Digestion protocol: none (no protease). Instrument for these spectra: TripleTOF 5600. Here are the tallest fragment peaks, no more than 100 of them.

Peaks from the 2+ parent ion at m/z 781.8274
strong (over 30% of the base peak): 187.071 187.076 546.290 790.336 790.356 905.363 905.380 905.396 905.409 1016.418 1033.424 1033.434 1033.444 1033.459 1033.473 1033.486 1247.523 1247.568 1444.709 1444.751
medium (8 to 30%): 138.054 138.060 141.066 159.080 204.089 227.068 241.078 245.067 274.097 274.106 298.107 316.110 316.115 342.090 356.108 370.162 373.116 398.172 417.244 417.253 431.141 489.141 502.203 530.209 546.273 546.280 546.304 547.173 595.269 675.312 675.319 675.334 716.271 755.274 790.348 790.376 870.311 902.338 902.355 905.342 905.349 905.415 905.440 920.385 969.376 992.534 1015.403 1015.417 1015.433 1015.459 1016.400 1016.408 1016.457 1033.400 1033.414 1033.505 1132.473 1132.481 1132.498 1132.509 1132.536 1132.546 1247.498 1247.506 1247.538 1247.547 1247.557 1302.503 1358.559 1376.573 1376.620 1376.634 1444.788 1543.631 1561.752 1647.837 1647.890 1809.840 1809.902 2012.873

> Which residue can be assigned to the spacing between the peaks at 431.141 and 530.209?
That is a gap of 99.068, so it matches valine (V) (residue mass 99.068).

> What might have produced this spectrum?
GEEDVQDDEEREL (prob. 99%)

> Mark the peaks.
187.071 b(2)
298.107 b(3)-H2O
316.115 b(3)
417.244 y(3)
431.141 b(4)
489.141 DDEE internal
530.209 b(5)
546.290 y(4)
675.334 y(5)
716.271 b(12)(2+)
755.274 b(7)-H2O
790.356 y(6)
870.311 b(8)-H2O
905.380 y(7)
1015.433 y(8)-H2O
1016.418 y(8)-NH3
1033.444 y(8)
1132.509 y(9)
1247.538 y(10)
1302.503 b(11)
1358.559 y(11)-H2O
1376.573 y(11)

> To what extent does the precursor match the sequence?
The calculated m/z comes out at 781.8263, for an error of +1.4 ppm.